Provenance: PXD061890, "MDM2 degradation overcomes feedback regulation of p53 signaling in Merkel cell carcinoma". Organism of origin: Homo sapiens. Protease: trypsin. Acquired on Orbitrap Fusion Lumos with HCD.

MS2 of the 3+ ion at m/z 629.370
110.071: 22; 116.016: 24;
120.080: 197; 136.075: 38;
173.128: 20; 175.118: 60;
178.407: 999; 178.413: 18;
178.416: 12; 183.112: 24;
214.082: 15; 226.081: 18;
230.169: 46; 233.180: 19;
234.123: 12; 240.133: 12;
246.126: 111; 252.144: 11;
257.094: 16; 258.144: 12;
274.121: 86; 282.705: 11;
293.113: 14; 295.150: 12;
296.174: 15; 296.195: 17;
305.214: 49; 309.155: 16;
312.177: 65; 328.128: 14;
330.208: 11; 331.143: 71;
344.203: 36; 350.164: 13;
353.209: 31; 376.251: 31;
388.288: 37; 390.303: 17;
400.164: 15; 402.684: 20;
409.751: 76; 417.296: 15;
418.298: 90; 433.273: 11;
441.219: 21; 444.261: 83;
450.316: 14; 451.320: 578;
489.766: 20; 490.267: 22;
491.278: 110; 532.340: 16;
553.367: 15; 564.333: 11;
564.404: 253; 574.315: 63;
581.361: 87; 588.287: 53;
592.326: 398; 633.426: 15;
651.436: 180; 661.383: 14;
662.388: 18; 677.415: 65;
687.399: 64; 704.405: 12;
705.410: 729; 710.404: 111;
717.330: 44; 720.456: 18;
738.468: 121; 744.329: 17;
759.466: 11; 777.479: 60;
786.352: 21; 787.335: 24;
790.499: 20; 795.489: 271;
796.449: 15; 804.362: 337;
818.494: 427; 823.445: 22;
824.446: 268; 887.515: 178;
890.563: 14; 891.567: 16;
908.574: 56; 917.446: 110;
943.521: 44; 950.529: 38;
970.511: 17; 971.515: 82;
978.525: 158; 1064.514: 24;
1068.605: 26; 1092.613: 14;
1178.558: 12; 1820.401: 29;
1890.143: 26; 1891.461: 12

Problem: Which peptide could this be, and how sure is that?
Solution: (+304.21)-ADTILC(+57.02)LGSSLK(+304.21)
Estimated confidence: 99%

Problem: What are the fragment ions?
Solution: [(705.410, "b4"), (451.320, "y1"), (818.494, "b5"), (592.326, "b3"), (795.489, "y5"), (564.404, "y2"), (651.436, "y3"), (978.525, "b6"), (738.468, "y4"), (246.126, "int(LC(+57.02)-CO)"), (491.278, "b2"), (274.121, "int(LC(+57.02))"), (331.143, "int(C(+57.02)LG)"), (677.415, "a4"), (687.399, "b4-H2O"), (574.315, "b3-H2O"), (777.479, "y5-H2O"), (908.574, "y6"), (305.214, "whole tag"), (950.529, "a6"), (376.251, "b1"), (1068.605, "y7"), (790.499, "a5"), (720.456, "y4-H2O"), (891.567, "y6-H2O M+1"), (633.426, "y3-H2O"), (890.563, "y6-H2O"), (258.144, "int(LGS)"), (240.133, "int(LGS-H2O)"), (564.333, "a3"), (282.705, "y2++")]